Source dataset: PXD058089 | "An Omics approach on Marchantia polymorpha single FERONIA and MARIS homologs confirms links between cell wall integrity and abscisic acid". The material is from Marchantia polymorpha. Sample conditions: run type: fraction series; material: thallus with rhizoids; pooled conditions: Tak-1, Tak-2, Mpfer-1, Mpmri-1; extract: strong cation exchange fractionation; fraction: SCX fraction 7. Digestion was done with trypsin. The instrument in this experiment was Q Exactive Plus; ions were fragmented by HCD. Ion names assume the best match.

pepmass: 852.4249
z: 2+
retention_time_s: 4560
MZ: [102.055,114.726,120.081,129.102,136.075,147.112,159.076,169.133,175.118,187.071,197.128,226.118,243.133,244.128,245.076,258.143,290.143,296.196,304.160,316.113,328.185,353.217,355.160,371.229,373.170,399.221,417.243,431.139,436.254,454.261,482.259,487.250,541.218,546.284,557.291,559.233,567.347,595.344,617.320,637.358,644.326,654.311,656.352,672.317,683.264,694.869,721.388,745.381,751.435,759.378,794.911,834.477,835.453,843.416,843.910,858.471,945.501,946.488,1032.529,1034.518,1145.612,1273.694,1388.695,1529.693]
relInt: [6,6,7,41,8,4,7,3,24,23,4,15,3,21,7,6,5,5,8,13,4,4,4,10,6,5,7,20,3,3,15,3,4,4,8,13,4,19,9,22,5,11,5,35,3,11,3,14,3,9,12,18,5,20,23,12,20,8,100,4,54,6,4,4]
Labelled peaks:
* 175.118 = y1 +R
* 304.160 = y2 +E
* 417.243 = y3 +L
* 546.284 = y4 +E
* 617.320 = y5 +A
* 745.381 = y6 +Q
* 858.471 = y7 +L
* 945.501 = y8 +S
* 1032.529 = y9 +S
* 1145.612 = y10 +I
* 637.358 = y11²⁺ +K
* 694.869 = y12²⁺ +D
* 794.911 = y14²⁺ +AE
* 187.071 = b2 +DA
* 316.113 = b3 +E
* 431.139 = b4 +D
* 559.233 = b5 +K
* 672.317 = b6 +I
* 541.218 = b5-H2O
* 654.311 = b6-H2O
* 159.076 = a2
* 644.326 = a6
* 843.416 = precursor-H2O²⁺
* 843.910 = precursor-NH3²⁺
* 243.133 = int. EL
* 244.128 = int. DK
* 245.076 = int. ED
* 355.160 = int. EDK-H2O
* 373.170 = int. EDK
* 102.055 = imm E
Leading candidate: DAEDKISSLQAELER
Confidence: almost certain
Competing matches: none close
Modifications: none
Calculated mass: 1702.8374 Da
Share of listed intensity explained: 67%
Bonds covered: 14 of 14
Residues the ladder does not order: none